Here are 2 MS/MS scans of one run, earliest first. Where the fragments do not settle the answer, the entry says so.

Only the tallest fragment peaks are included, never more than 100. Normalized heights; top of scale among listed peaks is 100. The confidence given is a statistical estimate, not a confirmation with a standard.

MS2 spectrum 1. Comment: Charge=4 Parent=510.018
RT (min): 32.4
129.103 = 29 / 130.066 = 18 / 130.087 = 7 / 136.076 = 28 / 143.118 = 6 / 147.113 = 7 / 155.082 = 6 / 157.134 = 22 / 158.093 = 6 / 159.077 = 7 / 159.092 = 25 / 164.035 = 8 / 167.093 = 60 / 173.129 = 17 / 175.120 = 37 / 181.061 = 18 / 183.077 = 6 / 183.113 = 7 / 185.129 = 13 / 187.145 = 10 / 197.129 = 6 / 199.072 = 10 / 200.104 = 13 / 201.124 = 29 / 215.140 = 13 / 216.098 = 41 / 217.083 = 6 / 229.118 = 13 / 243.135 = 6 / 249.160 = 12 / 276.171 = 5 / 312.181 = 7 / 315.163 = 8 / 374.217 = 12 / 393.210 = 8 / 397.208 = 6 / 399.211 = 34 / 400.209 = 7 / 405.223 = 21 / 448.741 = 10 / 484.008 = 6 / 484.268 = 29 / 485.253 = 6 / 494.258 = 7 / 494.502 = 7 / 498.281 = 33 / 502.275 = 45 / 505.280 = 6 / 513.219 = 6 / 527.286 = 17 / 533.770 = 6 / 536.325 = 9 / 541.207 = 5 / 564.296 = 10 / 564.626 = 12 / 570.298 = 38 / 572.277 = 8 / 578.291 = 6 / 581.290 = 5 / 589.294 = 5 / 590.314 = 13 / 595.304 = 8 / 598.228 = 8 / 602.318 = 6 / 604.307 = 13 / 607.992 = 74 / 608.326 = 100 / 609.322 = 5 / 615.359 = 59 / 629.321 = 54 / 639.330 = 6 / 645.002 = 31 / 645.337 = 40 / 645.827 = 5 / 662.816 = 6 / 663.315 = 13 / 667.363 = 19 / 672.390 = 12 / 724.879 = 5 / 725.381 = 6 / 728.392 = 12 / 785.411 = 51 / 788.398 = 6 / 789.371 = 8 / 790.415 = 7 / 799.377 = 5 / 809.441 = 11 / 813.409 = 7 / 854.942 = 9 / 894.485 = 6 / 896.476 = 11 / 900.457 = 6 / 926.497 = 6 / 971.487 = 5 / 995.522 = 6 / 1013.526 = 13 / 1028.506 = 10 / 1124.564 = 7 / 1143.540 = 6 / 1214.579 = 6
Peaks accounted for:
ion	m/z
y1	175.120
y3	374.217
y4	502.275
y5	615.359
y6	809.441
y6++	405.223
y7	896.476
y7++	448.741
y8++	505.280
y12+++	484.268
y13++	790.415
y13+++	527.286
y14++	854.942
y14+++	570.298
y15+++	607.992
b2	216.098
b9	1028.506
y1-NH3	158.093
y4-NH3	485.253
b2-NH3	199.072
b10-NH3	1124.564
y15+++ isotope	608.326
Interpretation: SQLEEGREVLSH[Carbamidomethyl]LQAQR 0.75

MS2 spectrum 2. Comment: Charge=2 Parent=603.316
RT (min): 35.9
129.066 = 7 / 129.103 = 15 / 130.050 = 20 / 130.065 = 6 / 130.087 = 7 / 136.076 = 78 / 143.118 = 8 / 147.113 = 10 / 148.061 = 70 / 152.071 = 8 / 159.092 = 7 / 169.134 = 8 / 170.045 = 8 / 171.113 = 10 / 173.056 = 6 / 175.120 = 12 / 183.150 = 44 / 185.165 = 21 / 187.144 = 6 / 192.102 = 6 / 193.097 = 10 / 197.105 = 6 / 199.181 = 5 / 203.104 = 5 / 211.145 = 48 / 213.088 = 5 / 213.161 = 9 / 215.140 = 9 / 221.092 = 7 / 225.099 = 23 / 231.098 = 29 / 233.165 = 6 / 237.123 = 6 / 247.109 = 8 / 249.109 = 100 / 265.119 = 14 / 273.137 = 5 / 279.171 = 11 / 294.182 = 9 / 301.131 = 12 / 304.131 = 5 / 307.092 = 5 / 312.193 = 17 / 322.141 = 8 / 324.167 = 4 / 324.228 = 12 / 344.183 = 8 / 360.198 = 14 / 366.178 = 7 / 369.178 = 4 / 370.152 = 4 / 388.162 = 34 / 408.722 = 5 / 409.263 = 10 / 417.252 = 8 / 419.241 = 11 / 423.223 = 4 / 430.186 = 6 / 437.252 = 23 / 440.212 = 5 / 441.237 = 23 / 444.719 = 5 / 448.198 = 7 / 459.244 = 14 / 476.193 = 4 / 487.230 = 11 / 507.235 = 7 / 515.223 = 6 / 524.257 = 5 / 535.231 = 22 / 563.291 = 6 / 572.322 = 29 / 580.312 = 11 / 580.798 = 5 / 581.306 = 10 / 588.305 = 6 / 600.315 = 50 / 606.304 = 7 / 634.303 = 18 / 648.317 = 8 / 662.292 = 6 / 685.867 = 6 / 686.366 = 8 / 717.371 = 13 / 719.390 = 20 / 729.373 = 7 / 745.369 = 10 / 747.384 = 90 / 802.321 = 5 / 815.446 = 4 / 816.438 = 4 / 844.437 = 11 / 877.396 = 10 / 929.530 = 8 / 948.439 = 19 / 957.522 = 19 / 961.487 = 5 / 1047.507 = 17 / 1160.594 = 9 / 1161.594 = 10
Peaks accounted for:
ion	m/z
y1	148.061
y2	249.109
y4	459.244
b2	213.161
b4	437.252
b5	600.315
b6	747.384
b7	844.437
b8	957.522
y1-H2O	130.050
y2-H2O	231.098
y3-H2O	344.183
y4-H2O	441.237
y5-H2O	588.305
y7-H2O++	444.719
b4-H2O	419.241
b6-H2O	729.373
a2	185.165
a5	572.322
a6	719.390
a7	816.438
a8	929.530
internal PL-CO	183.150
internal LT-CO	187.144
internal SH-CO	197.105
internal PL	211.145
internal LT	215.140
internal SH	225.099
internal HY-CO	273.137
internal PLT-H2O	294.182
internal HY	301.131
internal PLT	312.193
internal VSH	324.167
internal SHY-H2O	370.152
internal SHY	388.162
internal HYF	448.198
internal VSHY	487.230
internal SHYF	535.231
imm. Y	136.076
Interpretation: IVSHYFPLTE 0.99
Matched intensity: 65% | Backbone bonds with an ion: 7 of 9 | Residues whose order the peaks leave open: I1-V2, S3-H4

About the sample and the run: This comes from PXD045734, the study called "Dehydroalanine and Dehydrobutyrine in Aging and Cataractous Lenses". The sample comes from Homo sapiens. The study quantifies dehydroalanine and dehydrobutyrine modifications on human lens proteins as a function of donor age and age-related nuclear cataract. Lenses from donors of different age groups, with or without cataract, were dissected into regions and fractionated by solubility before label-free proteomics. Experimental condition: material: lens fiber cells; extract: urea-insoluble fraction. The digest was prepared with trypsin. The instrument in this experiment was Q Exactive; ions were fragmented by HCD.